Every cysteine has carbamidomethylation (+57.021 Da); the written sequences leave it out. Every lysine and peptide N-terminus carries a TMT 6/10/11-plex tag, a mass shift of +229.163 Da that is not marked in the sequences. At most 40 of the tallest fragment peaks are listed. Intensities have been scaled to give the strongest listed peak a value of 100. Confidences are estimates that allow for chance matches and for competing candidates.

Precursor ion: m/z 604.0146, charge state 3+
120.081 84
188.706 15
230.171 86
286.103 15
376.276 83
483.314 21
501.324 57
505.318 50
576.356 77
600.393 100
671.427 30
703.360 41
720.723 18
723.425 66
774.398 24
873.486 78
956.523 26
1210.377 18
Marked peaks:
imm. F	120.081
cleaved tag	230.171
y1	376.276
b3-H2O	483.314
b3	501.324
y2	505.318
y3	576.356
b4	600.393
b5	671.427
y4	723.425
b7	873.486
b8-H2O	956.523
Putative peptide: GITVASDTIFAEK
How sure: 0.99
Modifications: only the fixed ones
Calculated monoisotopic mass: 1809.0290 Da
Precursor mass error: -3.9 ppm
Share of listed intensity explained: 85%
Bond coverage: 8 of 12
Source protein: Complement C3a, tandem duplicate 3 (c3a.3, F1QX13)
Location: 172-184
Observed mass: 1809.022 Da
Termini: one end was not made by the enzyme

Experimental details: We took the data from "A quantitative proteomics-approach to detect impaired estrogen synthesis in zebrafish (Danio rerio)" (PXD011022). This one is from Danio rerio. The sample: material: liver; time: 21 days exposure. Proteins were digested with trypsin. Acquisition was done on Q Exactive.